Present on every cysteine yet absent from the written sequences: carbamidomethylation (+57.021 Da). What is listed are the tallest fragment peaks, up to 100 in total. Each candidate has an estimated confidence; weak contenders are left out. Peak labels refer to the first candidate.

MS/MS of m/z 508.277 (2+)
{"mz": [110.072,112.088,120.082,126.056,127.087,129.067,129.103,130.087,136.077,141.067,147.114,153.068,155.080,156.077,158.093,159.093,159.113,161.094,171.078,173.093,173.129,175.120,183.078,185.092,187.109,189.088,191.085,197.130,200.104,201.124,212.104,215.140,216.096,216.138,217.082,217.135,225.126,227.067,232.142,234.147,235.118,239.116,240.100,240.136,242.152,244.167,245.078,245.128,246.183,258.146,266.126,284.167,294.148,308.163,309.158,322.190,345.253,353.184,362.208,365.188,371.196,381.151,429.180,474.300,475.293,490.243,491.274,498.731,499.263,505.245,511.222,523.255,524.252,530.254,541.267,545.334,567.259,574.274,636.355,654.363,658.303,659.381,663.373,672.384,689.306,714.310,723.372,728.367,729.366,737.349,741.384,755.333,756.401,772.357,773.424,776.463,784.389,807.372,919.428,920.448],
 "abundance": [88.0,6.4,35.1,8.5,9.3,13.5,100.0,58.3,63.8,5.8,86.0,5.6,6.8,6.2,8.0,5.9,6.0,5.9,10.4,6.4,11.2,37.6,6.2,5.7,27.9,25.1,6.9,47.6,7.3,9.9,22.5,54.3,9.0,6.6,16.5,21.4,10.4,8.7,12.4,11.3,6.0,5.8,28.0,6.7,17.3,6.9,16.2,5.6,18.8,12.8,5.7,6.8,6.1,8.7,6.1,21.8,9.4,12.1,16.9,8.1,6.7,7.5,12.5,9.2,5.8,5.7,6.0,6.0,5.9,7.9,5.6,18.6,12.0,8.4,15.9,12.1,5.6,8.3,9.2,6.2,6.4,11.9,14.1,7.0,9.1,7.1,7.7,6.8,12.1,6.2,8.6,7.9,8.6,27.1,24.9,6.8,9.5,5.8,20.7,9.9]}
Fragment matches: 147.11 (y_1), 246.18 (y_2), 345.25 (y_3), 474.30 (y_4), 545.33 (y_5), 659.38 (y_6), 773.42 (y_7), 129.10 (y_1-H2O), 130.09 (y_1-NH3), 756.40 (y_7-NH3), 225.13 (b_2-H2O), 524.25 (b_5-H2O), 215.14 (a_2), 429.18 (internal NNAE)
Proposed sequence: ELNNAEVVK
Confidence: 99%
Mods: none | Formula: C43H74N12O16 | Cleavages seen: 7 of 8 | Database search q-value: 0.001 | Species: Bombyx mori | Observed mass: 1014.539 Da | Order taken from the database: E1-L2

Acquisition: The sample was taken from Bombyx mori. Experimental condition: material: whole animal; time: egg, freshly laid (white); stage: egg. Digest: trypsin. Instrument: Orbitrap Exploris 480; fragmentation: HCD.